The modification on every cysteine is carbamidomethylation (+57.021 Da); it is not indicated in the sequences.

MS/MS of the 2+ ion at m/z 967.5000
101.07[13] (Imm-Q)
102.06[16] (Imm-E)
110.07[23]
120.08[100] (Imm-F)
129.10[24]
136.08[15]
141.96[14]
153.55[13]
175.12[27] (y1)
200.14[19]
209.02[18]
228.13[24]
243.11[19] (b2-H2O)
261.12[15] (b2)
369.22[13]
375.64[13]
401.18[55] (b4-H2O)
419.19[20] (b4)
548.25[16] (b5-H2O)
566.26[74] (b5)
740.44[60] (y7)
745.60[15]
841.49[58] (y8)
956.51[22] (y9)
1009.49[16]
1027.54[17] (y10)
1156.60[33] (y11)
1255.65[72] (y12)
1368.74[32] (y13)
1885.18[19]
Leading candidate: [Acetyl]-AFTGFIVEADTPGIQIGR (probable, 85%) / anything else (outside chance, 15%)
Error: -4.7 ppm
Share of listed intensity explained: 74%
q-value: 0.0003
Protein match: Medium-chain specific acyl-CoA dehydrogenase, mitochondrial (ACADM, P11310)
Residues: 218-235
Neutral mass: 1932.985 Da
Residues whose order the peaks leave open: A1-F2, T3-G4, P12-G17

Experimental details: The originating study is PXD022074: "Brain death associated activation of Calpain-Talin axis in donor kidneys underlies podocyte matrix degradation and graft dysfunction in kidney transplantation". Sample origin: Homo sapiens. Sample conditions: run type: fraction series; material: kidney cortex biopsy, pooled; fraction: gel slice 15. Peptides were generated by digestion with trypsin. Acquisition was done on Q Exactive HF.